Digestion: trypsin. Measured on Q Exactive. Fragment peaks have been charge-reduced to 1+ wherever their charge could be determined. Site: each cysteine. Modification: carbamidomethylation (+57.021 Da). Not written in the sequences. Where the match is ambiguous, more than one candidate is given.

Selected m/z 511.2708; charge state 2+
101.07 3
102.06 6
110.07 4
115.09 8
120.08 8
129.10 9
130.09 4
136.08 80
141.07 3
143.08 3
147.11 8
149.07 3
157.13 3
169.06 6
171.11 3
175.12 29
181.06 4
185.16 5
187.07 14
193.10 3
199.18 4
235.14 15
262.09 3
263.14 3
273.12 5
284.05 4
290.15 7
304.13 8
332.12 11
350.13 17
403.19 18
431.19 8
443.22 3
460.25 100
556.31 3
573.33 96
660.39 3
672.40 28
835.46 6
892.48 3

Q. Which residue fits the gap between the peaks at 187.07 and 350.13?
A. The two peaks differ by 163.06; this matches tyrosine (Y), residue mass 163.06.

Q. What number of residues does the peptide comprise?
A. A total of 9 residues.

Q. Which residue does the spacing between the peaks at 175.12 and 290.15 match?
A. Gap: 115.03 | Match: aspartate (D) | Residue mass: 115.03

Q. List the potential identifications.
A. EGYVLGLDR, 99%

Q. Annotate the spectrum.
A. 460.25 = y4, 573.33 = y5, 136.08 = imm. Y, 175.12 = y1, 672.40 = y6, 350.13 = b3, 235.14 = int(YV-CO), 187.07 = b2, 332.12 = b3-H2O, 431.19 = b4-H2O, 290.15 = y2, 835.46 = y7, 169.06 = b2-H2O, 102.06 = a1, 273.12 = y2-NH3, 443.22 = y4-NH3, 556.31 = y5-NH3, 263.14 = int(YV), 171.11 = int(LG), 892.48 = y8

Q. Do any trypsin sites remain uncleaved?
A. No.

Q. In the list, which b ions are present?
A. b2 and b3.